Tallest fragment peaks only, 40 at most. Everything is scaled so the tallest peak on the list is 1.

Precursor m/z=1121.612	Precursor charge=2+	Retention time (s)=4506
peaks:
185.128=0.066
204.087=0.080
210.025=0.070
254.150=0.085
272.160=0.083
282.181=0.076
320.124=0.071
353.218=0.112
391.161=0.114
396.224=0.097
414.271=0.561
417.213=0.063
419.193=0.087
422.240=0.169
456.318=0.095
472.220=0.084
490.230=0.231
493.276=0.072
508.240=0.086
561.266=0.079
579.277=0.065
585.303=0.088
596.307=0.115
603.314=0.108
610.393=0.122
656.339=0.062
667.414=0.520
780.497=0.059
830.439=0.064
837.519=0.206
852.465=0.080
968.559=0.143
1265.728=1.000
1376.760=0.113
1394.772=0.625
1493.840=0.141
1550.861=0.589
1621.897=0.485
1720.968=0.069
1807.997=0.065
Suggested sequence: IASYSVAGVEPSIMGIGPVPAVK
ID confidence: 99%
Also possible: none close
Molecular formula: C102H168N24O30S
Matched intensity: 73%
Bond coverage: 15 of 22
Source protein: SAM-dependent methyltransferase TRM5/TYW2-type domain-containing protein (PLOB_00008701, A0ABN8QSI3)
Position in protein: 691-713
Neutral mass: 2241.209 Da
Peak assignments: [(185.128, "b2+"), (254.150, "b3-H2O+"), (272.160, "b3+"), (414.271, "y4+"), (417.213, "b4-H2O+"), (603.314, "b6-H2O+"), (610.393, "y6+"), (667.414, "y7+"), (780.497, "y8+"), (830.439, "b9-H2O+"), (837.519, "y9+"), (968.559, "y10+"), (1265.728, "y13+"), (1376.760, "y14-H2O+"), (1394.772, "y14+"), (1493.840, "y15+"), (1550.861, "y16+"), (1621.897, "y17+"), (1720.968, "y18+"), (1807.997, "y19+")]

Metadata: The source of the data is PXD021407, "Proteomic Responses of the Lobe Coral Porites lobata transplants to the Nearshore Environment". The biological material was derived from Porites lobata. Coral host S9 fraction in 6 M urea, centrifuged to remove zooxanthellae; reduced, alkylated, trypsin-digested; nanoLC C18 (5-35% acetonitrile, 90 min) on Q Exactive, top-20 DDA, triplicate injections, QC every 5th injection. The sample: material: coral fragment; extract: host S9 post-mitochondrial protein fraction, tryptic digest. Proteolytic enzyme: trypsin. Instrument and fragmentation method: Q Exactive, HCD.